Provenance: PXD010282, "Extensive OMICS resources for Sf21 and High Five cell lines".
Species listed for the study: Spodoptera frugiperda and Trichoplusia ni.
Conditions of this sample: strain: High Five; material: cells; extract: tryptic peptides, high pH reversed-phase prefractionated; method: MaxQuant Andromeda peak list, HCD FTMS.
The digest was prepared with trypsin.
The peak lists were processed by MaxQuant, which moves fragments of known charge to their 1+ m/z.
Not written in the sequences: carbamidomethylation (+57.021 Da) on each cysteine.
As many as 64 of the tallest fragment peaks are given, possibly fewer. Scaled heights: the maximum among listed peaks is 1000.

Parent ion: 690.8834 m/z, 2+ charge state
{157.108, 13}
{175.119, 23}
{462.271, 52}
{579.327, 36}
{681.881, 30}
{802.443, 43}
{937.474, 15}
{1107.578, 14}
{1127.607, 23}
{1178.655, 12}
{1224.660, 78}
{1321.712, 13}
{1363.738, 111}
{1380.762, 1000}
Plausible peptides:
- RPPIDSEAAVAVR [confident]
Theoretical neutral mass: 1379.7521 Da
Precursor mass error: +0.1 ppm
Matched intensity: 87%
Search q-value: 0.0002
Protein's organism: Trichoplusia ni
Measured neutral mass: 1379.752 Da
Residues the ladder does not order: P3-D5, S6-A9, V10-A11
Peak annotations: y1-H2O at 157.108, y1 at 175.119, b5 at 579.327, p-H2O^2+ at 681.881, y8 at 802.443, b9 at 937.474, b11 at 1107.578, y11 at 1127.607, y12 at 1224.660, p at 1380.762